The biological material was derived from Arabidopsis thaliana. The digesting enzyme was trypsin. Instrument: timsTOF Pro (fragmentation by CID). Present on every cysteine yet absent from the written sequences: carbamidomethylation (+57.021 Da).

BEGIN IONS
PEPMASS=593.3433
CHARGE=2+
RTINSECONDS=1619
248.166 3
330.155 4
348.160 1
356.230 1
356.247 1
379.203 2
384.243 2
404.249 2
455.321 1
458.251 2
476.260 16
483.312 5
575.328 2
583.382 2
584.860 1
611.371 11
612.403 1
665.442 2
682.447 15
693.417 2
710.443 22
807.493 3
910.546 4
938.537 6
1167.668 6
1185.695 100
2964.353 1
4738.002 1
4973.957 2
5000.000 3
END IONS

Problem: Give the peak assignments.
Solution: y2 +TK 248.166, y3 +M 379.203, y4 +P 476.260, y5 +V 575.328, b3 +RNI 384.243, b4 +V 483.312, b5 +Q 611.371, b6 +V 710.443, b7 +P 807.493, b7 2+ 404.249, b8 +M 938.537, y4-H2O 458.251, b6-NH3 693.417, a3 356.247, a6 682.447, a8 910.546, precursor 1185.695, int. PMT 330.155

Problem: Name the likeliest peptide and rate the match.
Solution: RNIVQVPMTK
Probability: 99%

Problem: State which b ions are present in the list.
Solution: b3, b4, b5, b6, b7 and b8.

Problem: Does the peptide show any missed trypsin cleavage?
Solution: The chain stayed uncut after R1, which makes 1.

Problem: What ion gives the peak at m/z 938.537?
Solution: For m/z 938.537, the assignment is b8: the first 8 residues (RNIVQVPM), charge 1+.

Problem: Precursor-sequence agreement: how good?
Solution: Taking 593.3423 as the calculated m/z, the error equals +1.8 ppm.